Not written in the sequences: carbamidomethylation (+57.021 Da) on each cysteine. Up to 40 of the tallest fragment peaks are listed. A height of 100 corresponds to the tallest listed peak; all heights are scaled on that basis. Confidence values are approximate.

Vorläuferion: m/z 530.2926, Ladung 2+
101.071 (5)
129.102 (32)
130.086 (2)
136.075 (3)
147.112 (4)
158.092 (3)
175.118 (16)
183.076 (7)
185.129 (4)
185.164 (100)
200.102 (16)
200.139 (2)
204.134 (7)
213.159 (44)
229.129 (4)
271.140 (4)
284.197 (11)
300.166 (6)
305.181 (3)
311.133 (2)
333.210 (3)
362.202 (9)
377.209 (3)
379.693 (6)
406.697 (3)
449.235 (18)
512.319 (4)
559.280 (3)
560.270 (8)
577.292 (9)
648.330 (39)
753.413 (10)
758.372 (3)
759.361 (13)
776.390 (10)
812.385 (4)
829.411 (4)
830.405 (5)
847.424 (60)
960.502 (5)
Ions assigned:
185.164  a2
847.424  y9
213.159  b2
648.330  y7
129.102  y1-H2O
449.235  y5
200.102  int AQ
759.361  y8-NH3
284.197  b3
776.390  y8
577.292  y6
362.202  y4
560.270  y6-NH3
204.134  y2
379.693  y8-H2O²⁺
830.405  y9-NH3
960.502  y10
101.071  Q immonium
147.112  y1
185.129  int IA
271.140  int AQA
829.411  y9-H2O
758.372  y8-H2O
305.181  y3
559.280  y6-H2O
130.086  y1-NH3
Best match: VIAQAQSGTGK
Probability: 0.99
Elemental formula: C44H78N14O16; Error: -1.3 ppm; Cleavages seen: 10 of 10; Residues the ladder does not order: none

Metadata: This sample is of Homo sapiens origin. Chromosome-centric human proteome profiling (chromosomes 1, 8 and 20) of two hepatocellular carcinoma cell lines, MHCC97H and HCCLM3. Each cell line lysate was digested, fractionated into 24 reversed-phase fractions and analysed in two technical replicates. Sample conditions: run type: fraction series; strain: MHCC97H; material: cells; health: hepatocellular carcinoma; method: Q Exactive, data-dependent LC-MS/MS. The data were collected using HCD fragmentation.